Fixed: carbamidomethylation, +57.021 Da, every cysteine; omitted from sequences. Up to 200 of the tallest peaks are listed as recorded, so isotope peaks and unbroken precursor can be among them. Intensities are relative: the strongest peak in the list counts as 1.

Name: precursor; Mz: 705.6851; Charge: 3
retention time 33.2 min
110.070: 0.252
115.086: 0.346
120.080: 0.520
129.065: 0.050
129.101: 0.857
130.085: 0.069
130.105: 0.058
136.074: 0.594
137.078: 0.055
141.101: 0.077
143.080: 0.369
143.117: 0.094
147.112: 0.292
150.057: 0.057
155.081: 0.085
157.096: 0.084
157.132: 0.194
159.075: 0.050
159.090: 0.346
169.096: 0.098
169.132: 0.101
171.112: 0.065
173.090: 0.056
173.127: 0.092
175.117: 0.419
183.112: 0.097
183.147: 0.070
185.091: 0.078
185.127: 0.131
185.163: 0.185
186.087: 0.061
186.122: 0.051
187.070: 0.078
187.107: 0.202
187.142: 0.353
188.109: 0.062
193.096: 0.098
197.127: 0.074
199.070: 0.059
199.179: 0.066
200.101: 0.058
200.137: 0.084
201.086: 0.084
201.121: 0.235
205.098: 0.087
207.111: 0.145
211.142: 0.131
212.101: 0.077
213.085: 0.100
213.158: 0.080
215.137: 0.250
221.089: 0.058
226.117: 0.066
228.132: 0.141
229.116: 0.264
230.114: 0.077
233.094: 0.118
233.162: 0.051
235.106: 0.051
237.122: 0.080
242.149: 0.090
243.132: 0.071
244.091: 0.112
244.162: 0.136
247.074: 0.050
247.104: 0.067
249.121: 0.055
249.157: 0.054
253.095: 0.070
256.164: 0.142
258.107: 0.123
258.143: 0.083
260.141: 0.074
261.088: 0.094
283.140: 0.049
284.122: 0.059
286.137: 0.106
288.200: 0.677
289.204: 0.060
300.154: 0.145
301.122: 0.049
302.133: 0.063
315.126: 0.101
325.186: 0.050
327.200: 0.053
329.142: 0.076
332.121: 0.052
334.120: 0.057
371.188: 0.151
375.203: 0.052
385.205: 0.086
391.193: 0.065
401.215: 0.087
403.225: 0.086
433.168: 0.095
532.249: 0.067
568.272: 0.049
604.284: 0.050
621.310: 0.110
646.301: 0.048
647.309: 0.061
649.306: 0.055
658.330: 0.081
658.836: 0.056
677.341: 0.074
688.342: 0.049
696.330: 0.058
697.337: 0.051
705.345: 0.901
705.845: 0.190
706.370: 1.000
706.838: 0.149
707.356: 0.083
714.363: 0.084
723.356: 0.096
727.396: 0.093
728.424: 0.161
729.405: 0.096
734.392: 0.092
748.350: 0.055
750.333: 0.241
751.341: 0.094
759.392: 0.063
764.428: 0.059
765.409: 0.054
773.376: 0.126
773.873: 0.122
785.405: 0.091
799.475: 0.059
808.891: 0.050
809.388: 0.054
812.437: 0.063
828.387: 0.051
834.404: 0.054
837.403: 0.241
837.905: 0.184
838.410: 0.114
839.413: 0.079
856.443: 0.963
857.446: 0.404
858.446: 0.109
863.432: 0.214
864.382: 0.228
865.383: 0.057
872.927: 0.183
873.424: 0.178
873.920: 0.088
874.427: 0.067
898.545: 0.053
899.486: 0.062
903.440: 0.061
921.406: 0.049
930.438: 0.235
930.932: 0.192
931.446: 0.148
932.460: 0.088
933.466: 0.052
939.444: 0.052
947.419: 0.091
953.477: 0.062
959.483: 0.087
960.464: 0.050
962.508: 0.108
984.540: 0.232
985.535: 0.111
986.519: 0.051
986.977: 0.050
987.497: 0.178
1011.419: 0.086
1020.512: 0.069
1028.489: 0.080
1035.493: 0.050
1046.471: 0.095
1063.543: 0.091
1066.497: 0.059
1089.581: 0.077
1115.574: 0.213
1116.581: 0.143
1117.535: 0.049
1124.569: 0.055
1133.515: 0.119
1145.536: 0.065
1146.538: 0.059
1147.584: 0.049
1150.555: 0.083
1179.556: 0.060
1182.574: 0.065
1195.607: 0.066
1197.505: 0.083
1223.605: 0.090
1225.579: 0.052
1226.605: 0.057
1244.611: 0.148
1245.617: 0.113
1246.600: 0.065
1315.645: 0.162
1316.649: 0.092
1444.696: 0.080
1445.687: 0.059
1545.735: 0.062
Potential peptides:
1) AALDAGATEAEMKPIQDDIR | 99%
Mods: none | Error: +1.0 ppm | Explained intensity: 31% | Backbone bonds with an ion: 17 of 19 | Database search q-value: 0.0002 | Neutral mass: 2114.033 Da | Order taken from the database: Q16-D17
Explained peaks: a_2 (115.086) | b_2 (143.080) | y_1 (175.117) | internal AGA (200.101) | internal DAG (244.091) | b_3 (256.164) | internal ATE-H2O (284.122) | y_2 (288.200) | y_2 isotope (289.204) | internal ALD (300.154) | internal ATE (302.133) | internal DAGA (315.126) | b_4 (371.188) | y_3 (403.225) | y_5 (646.301) | y_11 2+ (658.330) | y_11 2+ isotope (658.836) | y_6 (759.392) | y_13 2+ (773.376) | y_13 2+ isotope (773.873) | y_14 2+ (808.891) | y_14 2+ isotope (809.388) | y_15 2+ (837.403) | y_15 2+ isotope (837.905) | y_15 2+ 2nd isotope (838.410) | y_7 (856.443) | y_7 isotope (857.446) | y_7 2nd isotope (858.446) | y_16 2+ (872.927) | y_16 2+ isotope (873.424) | y_16 2+ 2nd isotope (873.920) | y_16 2+ 3rd isotope (874.427) | y_17 2+ (930.438) | y_17 2+ isotope (930.932) | y_8 (984.540) | y_8 isotope (985.535) | y_18 2+ (986.977) | y_9 (1115.574) | y_9 isotope (1116.581) | y_10-H2O (1226.605) | y_10 (1244.611) | y_10 isotope (1245.617) | y_11 (1315.645) | y_11 isotope (1316.649) | y_12 (1444.696) | y_12 isotope (1445.687) | y_13 (1545.735)

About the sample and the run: The sample: organism: human gut metagenome; material: feces (ex vivo cultured gut microbiota). Cleavage enzyme: trypsin. MS2 spectra: HCD, acquired on Orbitrap Exploris 480.